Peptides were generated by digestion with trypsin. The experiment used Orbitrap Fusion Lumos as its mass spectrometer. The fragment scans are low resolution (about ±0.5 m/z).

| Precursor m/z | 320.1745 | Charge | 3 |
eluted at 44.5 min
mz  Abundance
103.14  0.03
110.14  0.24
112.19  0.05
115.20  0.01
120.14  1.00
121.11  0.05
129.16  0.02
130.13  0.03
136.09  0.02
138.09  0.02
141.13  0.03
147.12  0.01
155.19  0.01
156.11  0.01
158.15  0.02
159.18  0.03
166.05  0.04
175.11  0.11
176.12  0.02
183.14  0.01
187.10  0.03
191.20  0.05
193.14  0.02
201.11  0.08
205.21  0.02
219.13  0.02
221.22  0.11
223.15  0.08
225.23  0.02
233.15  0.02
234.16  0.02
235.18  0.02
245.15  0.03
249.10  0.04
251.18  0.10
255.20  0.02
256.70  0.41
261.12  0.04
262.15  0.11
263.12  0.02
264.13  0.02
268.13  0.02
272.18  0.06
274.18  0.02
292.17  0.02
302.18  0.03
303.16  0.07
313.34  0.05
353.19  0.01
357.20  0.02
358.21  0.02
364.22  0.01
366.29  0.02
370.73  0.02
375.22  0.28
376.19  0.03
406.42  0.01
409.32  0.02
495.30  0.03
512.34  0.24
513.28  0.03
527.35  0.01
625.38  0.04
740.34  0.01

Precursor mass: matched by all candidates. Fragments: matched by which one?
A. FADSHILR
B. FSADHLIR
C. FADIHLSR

The answer is C.

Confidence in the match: high, 99%
Matched peaks:
175.11  y1+
262.15  y2+
375.22  y3+
512.34  y4+
256.70  y4++
625.38  y5+
313.34  y5++
370.73  y6++
245.15  y2-NH3+
357.20  y3-H2O+
495.30  y4-NH3+
201.11  b2-H2O+
191.20  a2+
110.14  imm(H)
120.14  imm(F)
376.19  y3+ isotope
513.28  y4+ isotope